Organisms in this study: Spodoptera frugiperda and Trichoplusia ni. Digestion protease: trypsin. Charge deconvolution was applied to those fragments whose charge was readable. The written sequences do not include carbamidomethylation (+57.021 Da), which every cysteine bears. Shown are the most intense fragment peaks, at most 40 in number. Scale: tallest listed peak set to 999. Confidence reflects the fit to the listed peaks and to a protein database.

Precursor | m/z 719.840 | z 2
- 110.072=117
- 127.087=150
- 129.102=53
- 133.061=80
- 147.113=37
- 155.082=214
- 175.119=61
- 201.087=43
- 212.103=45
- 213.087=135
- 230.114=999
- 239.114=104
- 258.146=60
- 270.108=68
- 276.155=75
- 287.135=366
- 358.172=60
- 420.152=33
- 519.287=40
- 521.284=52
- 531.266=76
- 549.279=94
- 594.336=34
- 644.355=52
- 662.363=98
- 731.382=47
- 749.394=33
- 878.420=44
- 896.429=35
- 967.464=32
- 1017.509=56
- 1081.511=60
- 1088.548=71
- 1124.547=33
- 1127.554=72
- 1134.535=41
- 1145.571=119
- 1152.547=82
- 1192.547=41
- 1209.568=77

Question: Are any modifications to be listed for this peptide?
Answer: Yes, as follows: oxidation on M9.

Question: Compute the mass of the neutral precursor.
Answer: Multiplying (m/z − 1.00728) by 2 gives a neutral mass of 1437.665 Da.

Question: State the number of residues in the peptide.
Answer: A total of 15 residues.

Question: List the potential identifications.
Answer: HTGPGVLSM(+15.99)ANAGPN
Estimated probability: 99%

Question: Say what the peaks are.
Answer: {"y2": 230.114, "y3": 287.135, "int GP": 155.082, "int GP-CO": 127.087, "y2-NH3": 213.087, "b13-CH4SO": 1145.571, "imm(H)": 110.072, "b2": 239.114, "b7": 662.363, "b6": 549.279, "b12": 1152.547, "y1": 133.061, "b13": 1209.568, "b6-H2O": 531.266, "b12-CH4SO": 1088.548, "y3-NH3": 270.108, "b11": 1081.511, "y4": 358.172, "b11-CH4SO": 1017.509, "b7-H2O": 644.355, "a6": 521.284, "b8-H2O": 731.382, "y2-H2O": 212.103, "b9-H2O": 878.420, "b13-NH3": 1192.547, "b12-H2O": 1134.535, "b9": 896.429, "a12": 1124.547, "int SM(+15.99)AN": 420.152, "b8": 749.394, "b10": 967.464}

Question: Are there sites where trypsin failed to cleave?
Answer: No.

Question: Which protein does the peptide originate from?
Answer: Peptidyl-prolyl cis-trans isomerase (LOC118268330, A0A2H1V328, Spodoptera frugiperda), residues 92 to 106; it is shared, with other genes numbering 1.

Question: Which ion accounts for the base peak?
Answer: The peak at m/z 230.114 is assigned to y2, which represents the last 2 residues (PN), charge 1+.

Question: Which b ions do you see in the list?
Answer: b2, b6, b7, b8, b9, b10, b11, b12 and b13.